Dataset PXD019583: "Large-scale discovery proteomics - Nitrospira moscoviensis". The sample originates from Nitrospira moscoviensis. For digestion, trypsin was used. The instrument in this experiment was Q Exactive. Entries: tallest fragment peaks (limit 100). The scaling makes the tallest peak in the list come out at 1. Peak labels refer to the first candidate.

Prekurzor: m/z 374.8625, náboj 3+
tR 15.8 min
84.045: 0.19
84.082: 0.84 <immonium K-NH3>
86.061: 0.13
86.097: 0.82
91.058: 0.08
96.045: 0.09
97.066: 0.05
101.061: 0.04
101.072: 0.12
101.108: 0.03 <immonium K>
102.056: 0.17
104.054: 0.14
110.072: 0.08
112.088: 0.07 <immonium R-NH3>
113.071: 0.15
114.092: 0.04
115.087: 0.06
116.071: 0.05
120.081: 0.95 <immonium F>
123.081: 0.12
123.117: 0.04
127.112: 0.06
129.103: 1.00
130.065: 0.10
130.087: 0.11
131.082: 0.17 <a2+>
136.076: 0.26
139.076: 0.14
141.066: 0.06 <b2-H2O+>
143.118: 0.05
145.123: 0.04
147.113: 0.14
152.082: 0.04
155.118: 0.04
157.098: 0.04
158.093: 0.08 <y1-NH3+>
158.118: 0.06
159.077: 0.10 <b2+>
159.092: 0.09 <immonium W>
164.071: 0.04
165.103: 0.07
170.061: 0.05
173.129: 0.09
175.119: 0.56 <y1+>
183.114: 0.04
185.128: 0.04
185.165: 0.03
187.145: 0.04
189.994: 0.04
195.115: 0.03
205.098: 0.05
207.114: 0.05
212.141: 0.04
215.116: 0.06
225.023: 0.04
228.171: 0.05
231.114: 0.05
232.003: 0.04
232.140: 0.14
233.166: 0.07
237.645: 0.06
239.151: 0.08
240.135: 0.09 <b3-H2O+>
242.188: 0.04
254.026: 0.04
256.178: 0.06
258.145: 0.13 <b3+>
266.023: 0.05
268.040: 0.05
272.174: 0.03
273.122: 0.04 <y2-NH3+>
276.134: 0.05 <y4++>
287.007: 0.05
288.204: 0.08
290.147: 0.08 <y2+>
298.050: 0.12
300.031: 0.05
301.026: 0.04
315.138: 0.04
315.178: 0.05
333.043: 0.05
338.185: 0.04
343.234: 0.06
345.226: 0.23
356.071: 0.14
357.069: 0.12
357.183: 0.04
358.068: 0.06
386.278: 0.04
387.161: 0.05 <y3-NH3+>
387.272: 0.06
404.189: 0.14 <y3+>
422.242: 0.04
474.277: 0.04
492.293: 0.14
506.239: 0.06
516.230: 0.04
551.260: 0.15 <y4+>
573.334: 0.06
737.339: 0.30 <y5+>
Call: GTVKWFNDR
Est. probability: 99%
PTMs: none; Error: +3.4 ppm; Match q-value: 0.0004; Protein: DNA-binding transcriptional repressor (cspE, A0A0K2GBE9); Protein's organism: Nitrospira moscoviensis; Precursor neutral mass: 1121.566 Da; Order taken from the database: G1-T2